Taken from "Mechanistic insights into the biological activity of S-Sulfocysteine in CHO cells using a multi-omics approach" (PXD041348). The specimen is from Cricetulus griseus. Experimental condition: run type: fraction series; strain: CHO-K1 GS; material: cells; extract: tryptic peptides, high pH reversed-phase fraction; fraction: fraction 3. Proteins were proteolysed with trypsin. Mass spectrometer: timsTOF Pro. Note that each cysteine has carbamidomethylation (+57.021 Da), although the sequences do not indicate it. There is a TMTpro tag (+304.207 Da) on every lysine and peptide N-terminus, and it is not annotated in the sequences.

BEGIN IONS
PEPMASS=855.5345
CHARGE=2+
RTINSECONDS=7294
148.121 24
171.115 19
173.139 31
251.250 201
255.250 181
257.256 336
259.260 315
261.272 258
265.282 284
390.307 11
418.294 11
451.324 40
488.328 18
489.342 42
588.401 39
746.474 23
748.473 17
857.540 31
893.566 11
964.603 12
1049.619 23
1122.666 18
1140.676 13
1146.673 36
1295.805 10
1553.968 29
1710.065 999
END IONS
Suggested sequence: LAVASATEVLK
Assignment confidence: strong
Other possibilities: n/a
PTMs: only the fixed ones | Formula: C65[13C]14H138N14[15N]4O22 | Calculated monoisotopic mass: 1709.0584 Da | Bond coverage: 7 of 10 | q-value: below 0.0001
Marked peaks:
precursor 1710.065
b2 489.342
y1 451.324
b3 588.401
b9 1146.673
b5 746.474
y8 1122.666
y6 964.603
b1 418.294
y5 893.566
a1 390.307